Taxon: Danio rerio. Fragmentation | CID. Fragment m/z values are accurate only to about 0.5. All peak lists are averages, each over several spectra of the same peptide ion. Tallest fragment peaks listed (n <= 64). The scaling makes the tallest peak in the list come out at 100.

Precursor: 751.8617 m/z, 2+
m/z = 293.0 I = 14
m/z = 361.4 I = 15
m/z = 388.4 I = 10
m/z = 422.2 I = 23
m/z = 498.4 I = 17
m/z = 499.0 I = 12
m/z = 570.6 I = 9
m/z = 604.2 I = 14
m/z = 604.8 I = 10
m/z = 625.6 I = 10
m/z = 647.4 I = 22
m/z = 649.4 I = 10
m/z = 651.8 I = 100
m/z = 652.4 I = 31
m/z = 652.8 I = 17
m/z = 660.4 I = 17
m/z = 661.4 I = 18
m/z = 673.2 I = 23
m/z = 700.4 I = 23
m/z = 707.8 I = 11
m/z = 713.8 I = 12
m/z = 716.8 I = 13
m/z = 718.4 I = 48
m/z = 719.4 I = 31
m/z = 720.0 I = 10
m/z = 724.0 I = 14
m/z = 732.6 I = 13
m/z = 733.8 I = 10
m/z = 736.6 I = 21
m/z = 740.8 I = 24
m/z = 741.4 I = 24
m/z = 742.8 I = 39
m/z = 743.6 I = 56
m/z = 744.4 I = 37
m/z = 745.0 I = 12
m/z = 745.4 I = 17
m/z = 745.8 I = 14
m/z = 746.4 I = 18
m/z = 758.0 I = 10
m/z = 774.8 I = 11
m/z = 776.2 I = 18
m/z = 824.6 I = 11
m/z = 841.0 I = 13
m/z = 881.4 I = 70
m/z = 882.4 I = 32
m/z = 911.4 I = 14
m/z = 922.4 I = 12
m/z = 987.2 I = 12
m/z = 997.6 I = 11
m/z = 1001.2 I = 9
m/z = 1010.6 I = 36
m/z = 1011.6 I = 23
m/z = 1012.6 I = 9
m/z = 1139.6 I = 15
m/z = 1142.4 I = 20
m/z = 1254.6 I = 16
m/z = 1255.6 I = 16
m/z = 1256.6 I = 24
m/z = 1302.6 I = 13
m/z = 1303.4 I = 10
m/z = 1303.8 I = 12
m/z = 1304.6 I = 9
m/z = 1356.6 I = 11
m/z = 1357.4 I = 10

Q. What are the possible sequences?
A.
1. SIYEEYGYHITK	confident, 99%

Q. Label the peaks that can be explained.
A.
651.8 → y10^2
881.4 → y7
718.4 → y6
742.8 → p-18^2
1010.6 → y8
882.4 → y7 13C
700.4 → y6-18
1011.6 → y8 13C
1142.4 → b9
661.4 → y5
498.4 → y4
1255.6 → b10
1139.6 → y9
361.4 → y3
604.2 → b5-18
1302.6 → y10
1356.6 → b11
1303.4 → y10 13C
1357.4 → b11 13C

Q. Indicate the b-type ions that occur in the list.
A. b9, b10 and b11.

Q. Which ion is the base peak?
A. The m/z 651.8 peak is y10^2, meaning the last 10 residues (YEEYGYHITK), charge 2+.